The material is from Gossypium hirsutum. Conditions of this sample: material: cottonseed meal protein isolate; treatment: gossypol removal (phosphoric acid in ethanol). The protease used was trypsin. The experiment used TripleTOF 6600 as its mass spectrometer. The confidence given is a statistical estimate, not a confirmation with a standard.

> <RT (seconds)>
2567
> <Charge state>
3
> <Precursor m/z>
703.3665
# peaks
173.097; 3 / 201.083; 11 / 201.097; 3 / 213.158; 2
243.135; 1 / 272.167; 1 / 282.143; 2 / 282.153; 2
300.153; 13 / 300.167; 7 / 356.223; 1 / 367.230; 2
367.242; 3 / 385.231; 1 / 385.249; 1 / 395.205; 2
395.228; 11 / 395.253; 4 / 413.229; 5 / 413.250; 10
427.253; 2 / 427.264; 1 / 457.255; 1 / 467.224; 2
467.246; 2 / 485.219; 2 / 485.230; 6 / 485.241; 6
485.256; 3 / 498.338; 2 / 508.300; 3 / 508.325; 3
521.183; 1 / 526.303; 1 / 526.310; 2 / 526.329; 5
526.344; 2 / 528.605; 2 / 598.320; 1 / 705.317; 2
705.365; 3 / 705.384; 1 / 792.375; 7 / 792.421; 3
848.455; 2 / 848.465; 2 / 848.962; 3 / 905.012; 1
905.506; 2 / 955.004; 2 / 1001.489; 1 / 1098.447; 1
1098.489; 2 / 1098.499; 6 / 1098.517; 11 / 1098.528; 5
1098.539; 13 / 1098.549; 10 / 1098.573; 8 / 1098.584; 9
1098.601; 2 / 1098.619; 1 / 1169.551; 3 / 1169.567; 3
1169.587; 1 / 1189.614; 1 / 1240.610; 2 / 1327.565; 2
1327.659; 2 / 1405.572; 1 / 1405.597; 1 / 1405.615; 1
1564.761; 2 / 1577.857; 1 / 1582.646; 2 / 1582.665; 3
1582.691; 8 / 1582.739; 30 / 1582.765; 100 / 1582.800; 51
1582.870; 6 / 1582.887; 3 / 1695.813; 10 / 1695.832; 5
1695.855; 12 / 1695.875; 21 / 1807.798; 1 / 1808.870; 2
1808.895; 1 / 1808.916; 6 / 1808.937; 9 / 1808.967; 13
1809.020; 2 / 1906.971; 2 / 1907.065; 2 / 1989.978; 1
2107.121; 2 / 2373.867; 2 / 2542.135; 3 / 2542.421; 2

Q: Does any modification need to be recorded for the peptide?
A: The answer is no.

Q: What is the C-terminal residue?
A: Arginine (R).

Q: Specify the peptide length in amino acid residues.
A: The peptide has 20 residues.

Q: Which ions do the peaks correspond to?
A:
201.08: b2
282.14: b3-H2O
300.15: b3
395.21: y6++
395.23: b4-H2O
526.33: b5
1001.49: y8
1098.54: y9
1169.59: y10
1240.61: y11
1327.66: y12
1564.76: y15-H2O
1582.77: y15
1695.86: y16
1808.94: y17

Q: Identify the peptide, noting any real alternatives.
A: {"EAVILPSASAAPPDEDLKER": "99%"}

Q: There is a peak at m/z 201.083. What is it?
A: The signal at m/z 201.083 is annotated b2: the first 2 residues (EA), charge 1+.